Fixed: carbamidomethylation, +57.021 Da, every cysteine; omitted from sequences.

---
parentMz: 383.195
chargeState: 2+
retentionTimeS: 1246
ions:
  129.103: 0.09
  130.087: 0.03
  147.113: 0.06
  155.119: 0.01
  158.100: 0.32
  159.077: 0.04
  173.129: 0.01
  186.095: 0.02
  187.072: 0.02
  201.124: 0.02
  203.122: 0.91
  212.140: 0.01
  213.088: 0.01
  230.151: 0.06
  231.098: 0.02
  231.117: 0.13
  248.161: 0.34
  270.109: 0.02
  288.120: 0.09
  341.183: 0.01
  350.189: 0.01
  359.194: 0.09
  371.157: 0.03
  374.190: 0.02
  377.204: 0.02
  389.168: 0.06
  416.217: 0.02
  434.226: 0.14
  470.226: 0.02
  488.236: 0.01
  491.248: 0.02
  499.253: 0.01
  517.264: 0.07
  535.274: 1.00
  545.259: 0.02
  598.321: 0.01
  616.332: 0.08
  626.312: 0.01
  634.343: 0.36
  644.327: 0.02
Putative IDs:
  MVTGETK	confident
Molecular formula: C31H56N8O12S
Share of listed intensity explained: 87%
Cleavages seen: 6 of 6
Source protein: Synaptic vesicle membrane protein VAT-1 homolog-like (VAT1L, Q9HCJ6)
Protein positions: 280-286
Organism: Homo sapiens
Residues the ladder does not order: none
Fragment ions: 129.103 is y1-H2O | 130.087 is y1-NH3 | 147.113 is y1 | 159.077 is internal TG | 173.129 is internal VT-CO | 187.072 is internal GE | 201.124 is internal VT | 203.122 is a2 | 213.088 is internal ET-H2O | 230.151 is y2-H2O | 231.098 is internal ET | 231.117 is b2 | 248.161 is y2 | 270.109 is internal TGE-H2O | 288.120 is internal TGE | 359.194 is y3-H2O | 374.190 is p-H2O(2+) | 377.204 is y3 | 389.168 is internal TGET | 416.217 is y4-H2O | 434.226 is y4 | 517.264 is y5-H2O | 535.274 is y5 | 616.332 is y6-H2O | 634.343 is y6

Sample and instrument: Taxon: Homo sapiens. MS2 fragmentation method: HCD.